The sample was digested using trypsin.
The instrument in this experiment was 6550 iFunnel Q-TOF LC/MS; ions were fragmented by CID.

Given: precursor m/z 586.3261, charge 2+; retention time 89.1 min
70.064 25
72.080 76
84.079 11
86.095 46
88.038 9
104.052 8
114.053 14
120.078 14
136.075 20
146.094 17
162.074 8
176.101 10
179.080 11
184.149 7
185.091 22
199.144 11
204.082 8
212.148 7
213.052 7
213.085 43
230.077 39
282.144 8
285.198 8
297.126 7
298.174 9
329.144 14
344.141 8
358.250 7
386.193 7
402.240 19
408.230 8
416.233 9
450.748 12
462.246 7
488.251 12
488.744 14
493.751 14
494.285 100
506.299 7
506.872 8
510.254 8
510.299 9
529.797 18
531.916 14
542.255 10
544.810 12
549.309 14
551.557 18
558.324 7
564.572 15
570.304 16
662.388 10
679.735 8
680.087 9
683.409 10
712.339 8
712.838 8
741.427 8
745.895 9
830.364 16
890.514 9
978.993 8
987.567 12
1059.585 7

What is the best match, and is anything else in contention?
[Acetyl]-AAPDLLFNLR (99%)

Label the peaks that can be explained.
70.064 → imm. P
86.095 → imm. L/I
88.038 → imm. D
114.053 → b(1)
120.078 → imm. F
185.091 → b(2)
282.144 → b(3)
402.240 → y(3)
494.285 → y(8)++
510.254 → b(5)
529.797 → y(9)++
549.309 → y(4)
662.388 → y(5)
890.514 → y(7)
987.567 → y(8)

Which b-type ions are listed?
b1, b2, b3 and b5.

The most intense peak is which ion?
m/z 494.285, ion y(8)++, the last 8 residues (PDLLFNLR), charge 2+.